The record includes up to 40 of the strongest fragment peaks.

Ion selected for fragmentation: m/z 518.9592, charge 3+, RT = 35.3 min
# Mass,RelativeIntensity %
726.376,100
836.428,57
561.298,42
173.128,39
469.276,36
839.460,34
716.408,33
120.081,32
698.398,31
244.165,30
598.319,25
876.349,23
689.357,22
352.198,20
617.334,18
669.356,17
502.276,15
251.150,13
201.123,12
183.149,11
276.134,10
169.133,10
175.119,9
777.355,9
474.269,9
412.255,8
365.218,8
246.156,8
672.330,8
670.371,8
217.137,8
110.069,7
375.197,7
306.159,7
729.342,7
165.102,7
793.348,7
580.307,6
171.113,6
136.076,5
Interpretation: LHTPAPVLGAEGPAPK
Match confidence: almost certain, 99%
Modified residues: none
Formula: C71H115N19O20
Calculated monoisotopic mass: 1553.8566 Da
Bonds covered: 10 of 15
From protein: PPM-type phosphatase domain-containing protein (SMACR_12795, A0A8S8ZX56)
Location: 184-199
Precursor neutral mass: 1553.856 Da
Peptide ends: one end was not made by the enzyme
Stretches of unproven order: L1-H2, P4-P6, P13-A14, P15-K16
Ion assignments: 244.165 -> y2+ +PK; 412.255 -> y4+ +PA; 469.276 -> y5+ +G; 598.319 -> y6+ +E; 669.356 -> y7+ +A; 726.376 -> y8+ +G; 839.460 -> y9+ +L; 251.150 -> b2+ +LH; 352.198 -> b3+ +T; 617.334 -> b6+ +PAP; 716.408 -> b7+ +V; 580.307 -> y6-H2O+; 502.276 -> b5-H2O+; 698.398 -> b7-H2O+; 171.113 -> internal-LG; 365.218 -> internal-PAPV; 110.069 -> imm. H

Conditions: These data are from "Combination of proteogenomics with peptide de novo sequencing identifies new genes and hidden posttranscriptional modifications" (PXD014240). The sample was sourced from Sordaria macrospora. Sample conditions: strain: R19027 (wild type); genotype: wild type; genome: PRJNA391581; material: mycelium; time: 7 days; medium: BMM liquid medium; method: trypsin digestion, pH 8. The proteins were cleaved with trypsin.